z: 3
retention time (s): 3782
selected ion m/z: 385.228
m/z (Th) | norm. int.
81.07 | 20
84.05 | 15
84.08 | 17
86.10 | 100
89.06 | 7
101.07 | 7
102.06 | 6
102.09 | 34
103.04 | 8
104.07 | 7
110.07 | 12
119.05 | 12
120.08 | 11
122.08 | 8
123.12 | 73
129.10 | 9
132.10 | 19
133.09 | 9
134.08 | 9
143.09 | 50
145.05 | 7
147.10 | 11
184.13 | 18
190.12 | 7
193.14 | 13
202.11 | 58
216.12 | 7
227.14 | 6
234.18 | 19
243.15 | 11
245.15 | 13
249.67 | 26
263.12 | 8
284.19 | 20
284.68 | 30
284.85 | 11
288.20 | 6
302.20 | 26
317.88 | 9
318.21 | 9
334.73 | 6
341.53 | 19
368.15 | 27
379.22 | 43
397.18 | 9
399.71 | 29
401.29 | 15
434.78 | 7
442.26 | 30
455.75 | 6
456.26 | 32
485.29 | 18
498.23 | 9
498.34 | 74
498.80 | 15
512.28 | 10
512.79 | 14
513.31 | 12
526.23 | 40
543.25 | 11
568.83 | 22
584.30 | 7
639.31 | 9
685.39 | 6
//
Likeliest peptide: QERELPLRL (99%)
Modifications: none | Elemental formula: C50H88N16O15 | Explained intensity: 33% | Backbone bonds with an ion: 6 of 8 | Species: Homo sapiens | Order not shown by the fragments: E2-E4
Annotation: 132.10 = y1 | 288.20 = y2 | 401.29 = y3 | 498.34 = y4 | 249.67 = y4^2 | 513.31 = y8^2 | 543.25 = b4 | 397.18 = b3-NH3 | 526.23 = b4-NH3 | 263.12 = b4-H2O^2 | 639.31 = b5-NH3 | 101.07 = a1 | 379.22 = prec-H2O^3 | 84.05 = E-H2O immonium | 86.10 = L/I immonium | 102.06 = E immonium

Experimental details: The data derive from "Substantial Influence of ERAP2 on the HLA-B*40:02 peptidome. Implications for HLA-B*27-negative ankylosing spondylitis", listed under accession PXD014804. This one is from Homo sapiens. The sample: strain: HMy2.C1R transfected with HLA-B*40:02; material: B lymphoblastoid cells; extract: HLA class I-bound peptides (W6/32 immunoaffinity, acid elution). A protease was not used on the sample before the peptides were measured. Which instrument and fragmentation? Q Exactive and HCD.